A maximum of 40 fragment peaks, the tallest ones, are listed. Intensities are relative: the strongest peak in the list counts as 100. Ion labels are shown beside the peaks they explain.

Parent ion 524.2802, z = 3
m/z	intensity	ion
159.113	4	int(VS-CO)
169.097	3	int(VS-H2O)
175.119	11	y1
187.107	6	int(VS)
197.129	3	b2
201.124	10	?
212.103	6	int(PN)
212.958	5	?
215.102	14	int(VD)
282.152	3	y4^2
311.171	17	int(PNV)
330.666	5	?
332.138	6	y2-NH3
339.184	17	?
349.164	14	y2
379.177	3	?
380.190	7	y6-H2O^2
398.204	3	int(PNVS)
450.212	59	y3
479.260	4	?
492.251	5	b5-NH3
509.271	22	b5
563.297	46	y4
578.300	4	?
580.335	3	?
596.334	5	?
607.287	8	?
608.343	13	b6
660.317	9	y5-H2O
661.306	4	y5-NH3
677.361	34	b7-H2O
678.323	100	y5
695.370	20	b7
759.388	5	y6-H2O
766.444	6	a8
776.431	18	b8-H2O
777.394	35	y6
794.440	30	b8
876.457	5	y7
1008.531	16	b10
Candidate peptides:
  VPTPNVSVVDLTC[+71.0371]R - 98%
Chemical formula: C67H115N19O22S
Explained intensity: 89%
Backbone bonds with an ion: 10 of 13
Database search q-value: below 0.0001
Residues the ladder does not order: V1-P2, T3-N5

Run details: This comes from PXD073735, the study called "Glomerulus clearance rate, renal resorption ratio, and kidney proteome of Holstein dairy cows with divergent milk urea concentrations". The biological material was derived from Bos taurus. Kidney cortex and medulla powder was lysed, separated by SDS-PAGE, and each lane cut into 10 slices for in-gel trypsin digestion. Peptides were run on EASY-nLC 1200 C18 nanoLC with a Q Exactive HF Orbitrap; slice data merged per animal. Sample details: strain: German Holstein; material: kidney cortex and medulla; medium: total mixed ration, 15% crude protein. The digest was prepared with trypsin. Run on Q Exactive HF.